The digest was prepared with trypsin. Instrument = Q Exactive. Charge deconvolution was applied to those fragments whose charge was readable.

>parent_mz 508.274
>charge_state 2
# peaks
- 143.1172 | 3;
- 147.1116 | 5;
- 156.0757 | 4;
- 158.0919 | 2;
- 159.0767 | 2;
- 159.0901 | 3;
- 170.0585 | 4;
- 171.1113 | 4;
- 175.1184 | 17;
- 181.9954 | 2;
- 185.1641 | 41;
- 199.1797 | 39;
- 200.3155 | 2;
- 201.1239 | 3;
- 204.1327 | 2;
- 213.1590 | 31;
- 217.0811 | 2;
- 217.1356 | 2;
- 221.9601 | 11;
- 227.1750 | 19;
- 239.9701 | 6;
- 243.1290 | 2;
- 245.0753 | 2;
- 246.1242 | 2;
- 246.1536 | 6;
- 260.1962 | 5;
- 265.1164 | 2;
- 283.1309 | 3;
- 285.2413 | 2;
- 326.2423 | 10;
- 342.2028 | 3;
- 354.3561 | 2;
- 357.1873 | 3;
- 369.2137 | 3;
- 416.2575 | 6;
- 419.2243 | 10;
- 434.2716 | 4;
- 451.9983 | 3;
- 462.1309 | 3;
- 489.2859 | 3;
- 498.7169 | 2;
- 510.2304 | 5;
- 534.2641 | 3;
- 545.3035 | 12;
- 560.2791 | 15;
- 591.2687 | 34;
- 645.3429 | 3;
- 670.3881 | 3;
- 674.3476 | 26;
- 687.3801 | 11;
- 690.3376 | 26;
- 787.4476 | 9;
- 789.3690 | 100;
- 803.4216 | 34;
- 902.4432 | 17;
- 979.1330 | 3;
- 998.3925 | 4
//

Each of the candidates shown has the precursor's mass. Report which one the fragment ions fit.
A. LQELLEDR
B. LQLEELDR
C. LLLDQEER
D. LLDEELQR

D

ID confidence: secure, 99%
Identified fragments: y1-NH3 158.09 | y1 175.12 | a2 199.18 | int DE-CO 217.08 | b2 227.18 | int DE 245.08 | b3 342.20 | y3 416.26 | y4 545.30 | y5 674.35 | y6 789.37 | y7 902.44